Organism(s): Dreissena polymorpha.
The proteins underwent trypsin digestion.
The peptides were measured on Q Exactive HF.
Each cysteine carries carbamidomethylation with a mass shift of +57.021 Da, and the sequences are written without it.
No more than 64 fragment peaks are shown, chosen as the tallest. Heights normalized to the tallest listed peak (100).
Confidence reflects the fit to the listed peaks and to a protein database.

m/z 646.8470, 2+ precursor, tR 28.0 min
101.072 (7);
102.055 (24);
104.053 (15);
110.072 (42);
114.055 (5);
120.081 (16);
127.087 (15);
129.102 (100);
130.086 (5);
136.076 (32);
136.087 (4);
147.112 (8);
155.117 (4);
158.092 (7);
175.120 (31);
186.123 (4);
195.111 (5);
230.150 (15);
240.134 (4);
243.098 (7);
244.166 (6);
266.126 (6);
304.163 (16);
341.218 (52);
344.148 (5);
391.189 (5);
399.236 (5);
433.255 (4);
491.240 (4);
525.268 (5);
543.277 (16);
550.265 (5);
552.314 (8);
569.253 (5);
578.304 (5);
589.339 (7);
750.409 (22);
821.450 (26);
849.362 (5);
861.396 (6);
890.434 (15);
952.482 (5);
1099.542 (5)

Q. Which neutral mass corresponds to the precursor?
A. 1291.679 Da, i.e. (m/z − 1.00728) × 2.

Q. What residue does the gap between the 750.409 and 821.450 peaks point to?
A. The two peaks differ by 71.041; this matches alanine (A), residue mass 71.037.

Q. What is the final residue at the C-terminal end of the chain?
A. Lysine (K).

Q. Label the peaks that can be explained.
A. 102.06 (immonium E); 114.06 (b1); 129.10 (y1-H2O); 130.09 (y1-NH3); 147.11 (y1); 243.10 (b2); 244.17 (y2); 341.22 (y3); 344.15 (b3); 525.27 (b10++); 543.28 (b5); 552.31 (y5); 750.41 (y7); 821.45 (y8); 952.48 (b9)

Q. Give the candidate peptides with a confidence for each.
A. [Acetyl]-AETKAPTPNPPK (confident)

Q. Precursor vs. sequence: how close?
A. Theoretical m/z 646.8459; mass error +1.7 ppm.